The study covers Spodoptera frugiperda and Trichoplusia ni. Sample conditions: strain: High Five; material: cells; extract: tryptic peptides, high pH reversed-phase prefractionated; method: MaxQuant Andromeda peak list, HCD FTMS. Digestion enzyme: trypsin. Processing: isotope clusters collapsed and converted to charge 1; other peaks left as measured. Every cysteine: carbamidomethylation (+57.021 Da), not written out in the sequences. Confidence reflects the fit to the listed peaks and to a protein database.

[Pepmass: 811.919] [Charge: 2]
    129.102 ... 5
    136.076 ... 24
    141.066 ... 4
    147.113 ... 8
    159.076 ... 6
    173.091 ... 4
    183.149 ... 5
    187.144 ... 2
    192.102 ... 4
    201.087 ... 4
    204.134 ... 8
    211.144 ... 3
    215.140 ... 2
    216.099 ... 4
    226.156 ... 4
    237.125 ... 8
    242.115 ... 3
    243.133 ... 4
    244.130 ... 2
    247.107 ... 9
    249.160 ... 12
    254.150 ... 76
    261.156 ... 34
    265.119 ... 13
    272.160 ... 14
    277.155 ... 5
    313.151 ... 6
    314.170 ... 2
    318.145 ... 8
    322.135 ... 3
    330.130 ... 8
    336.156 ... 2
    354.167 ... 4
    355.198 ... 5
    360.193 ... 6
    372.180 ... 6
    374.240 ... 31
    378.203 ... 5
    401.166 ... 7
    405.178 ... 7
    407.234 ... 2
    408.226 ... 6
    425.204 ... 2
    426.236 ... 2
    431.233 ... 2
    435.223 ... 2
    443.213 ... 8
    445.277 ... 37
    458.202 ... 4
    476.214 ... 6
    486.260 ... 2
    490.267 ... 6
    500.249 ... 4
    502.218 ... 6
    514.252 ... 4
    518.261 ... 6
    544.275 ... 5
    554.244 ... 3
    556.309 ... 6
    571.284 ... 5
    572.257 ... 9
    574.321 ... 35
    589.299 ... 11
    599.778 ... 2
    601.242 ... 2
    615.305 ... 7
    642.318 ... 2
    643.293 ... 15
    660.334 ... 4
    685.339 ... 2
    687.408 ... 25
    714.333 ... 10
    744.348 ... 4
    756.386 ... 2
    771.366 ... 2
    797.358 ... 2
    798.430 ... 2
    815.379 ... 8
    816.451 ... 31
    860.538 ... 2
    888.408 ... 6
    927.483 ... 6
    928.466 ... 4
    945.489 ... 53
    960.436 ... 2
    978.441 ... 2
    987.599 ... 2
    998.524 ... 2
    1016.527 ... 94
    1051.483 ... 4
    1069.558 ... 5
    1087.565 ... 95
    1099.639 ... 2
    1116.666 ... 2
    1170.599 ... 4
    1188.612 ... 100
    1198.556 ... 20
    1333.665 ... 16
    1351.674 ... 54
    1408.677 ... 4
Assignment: GTIYTAAEEIEALGGK
Match probability: 0.99
Molecular formula: C71H115N17O26 | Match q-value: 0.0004 | Neutral mass: 1621.823 Da | Termini: one end was not made by the enzyme
Fragment annotation: y1-H2O at 129.102, imm. Y at 136.076, b2-H2O at 141.066, y1 at 147.113, b2 at 159.076, int TA at 173.091, int TI-CO at 187.144, int AE at 201.087, y2 at 204.134, int TI at 215.140, int YT-CO at 237.125, int EI at 243.133, y3-NH3 at 244.130, int YT-H2O at 247.107, int IY-CO at 249.160, b3-H2O at 254.150, y3 at 261.156, int YT at 265.119, b3 at 272.160, int IY at 277.155, int IEA at 314.170, int YTA-H2O at 318.145, int AEE at 330.130, int YTA at 336.156, int EEI-H2O at 354.167, int TIY-H2O at 360.193, int EEI at 372.180, y4 at 374.240, int TIY at 378.203, int AAEE at 401.166, b4 at 435.223, int AEEI at 443.213, y5 at 445.277, y10-NH3^2 at 500.249, b5-H2O at 518.261, y6-H2O at 556.309, y6 at 574.321, b6-H2O at 589.299, b7-H2O at 660.334, y7 at 687.408, y8-H2O at 798.430, y8 at 816.451, y9-H2O at 927.483, y9-NH3 at 928.466, y9 at 945.489, y10-H2O at 998.524, y10 at 1016.527, y11-H2O at 1069.558, y11 at 1087.565, y12-H2O at 1170.599, y12 at 1188.612, y13-H2O at 1333.665, y13 at 1351.674